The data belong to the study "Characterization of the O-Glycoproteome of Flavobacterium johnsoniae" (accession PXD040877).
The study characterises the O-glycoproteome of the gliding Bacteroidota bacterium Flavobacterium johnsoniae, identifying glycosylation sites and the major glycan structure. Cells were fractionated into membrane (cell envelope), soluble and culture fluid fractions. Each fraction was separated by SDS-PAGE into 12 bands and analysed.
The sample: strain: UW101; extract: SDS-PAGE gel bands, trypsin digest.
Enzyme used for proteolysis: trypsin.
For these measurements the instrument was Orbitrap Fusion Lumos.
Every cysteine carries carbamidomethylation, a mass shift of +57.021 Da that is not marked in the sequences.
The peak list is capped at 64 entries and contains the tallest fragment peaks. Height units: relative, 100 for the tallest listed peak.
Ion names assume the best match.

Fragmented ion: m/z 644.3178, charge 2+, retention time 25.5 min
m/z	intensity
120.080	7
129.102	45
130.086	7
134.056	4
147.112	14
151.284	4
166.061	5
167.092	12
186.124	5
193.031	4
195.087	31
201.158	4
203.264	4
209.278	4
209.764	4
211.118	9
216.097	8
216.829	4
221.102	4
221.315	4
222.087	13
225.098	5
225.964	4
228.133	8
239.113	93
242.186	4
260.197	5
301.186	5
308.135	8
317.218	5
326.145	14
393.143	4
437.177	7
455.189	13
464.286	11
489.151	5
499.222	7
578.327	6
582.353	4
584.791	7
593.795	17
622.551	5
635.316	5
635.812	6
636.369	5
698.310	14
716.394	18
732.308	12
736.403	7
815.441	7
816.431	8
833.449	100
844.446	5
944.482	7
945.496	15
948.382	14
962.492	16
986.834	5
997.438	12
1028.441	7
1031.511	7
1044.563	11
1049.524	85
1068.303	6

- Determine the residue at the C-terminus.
  Residue: lysine (K).

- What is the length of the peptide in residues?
  12 residues.

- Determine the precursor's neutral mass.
  With 1.00728 as the proton mass, (m/z − 1.00728) × 2 = 1286.621 Da.

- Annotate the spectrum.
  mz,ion
147.112,y1
260.197,y2
317.218,y3
464.286,y4
578.327,y5
736.403,y7
833.449,y8
962.492,y9
1049.524,y10
593.795,y11^2+
239.113,b2
326.145,b3
455.189,b4
1028.441,b10
129.102,y1-H2O
130.086,y1-NH3
242.186,y2-H2O
815.441,y8-H2O
816.431,y8-NH3
944.482,y9-H2O
1031.511,y10-H2O
584.791,y11-H2O^2+
221.102,b2-H2O
308.135,b3-H2O
437.177,b4-H2O
211.118,a2
635.316,precursor-H2O^2+
216.097,int(TN)
225.098,int(HS)
120.080,imm. F
635.812,precursor-H2O^2+ M+1

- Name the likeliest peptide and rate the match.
  THSEPGTNFGLK (very strong)

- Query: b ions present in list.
  b2, b3, b4 and b10.

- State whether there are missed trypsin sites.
  Missed cleavages: none.

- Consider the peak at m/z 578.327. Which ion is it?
  Identity of m/z 578.327: y5 - the last 5 residues (NFGLK), charge 1+.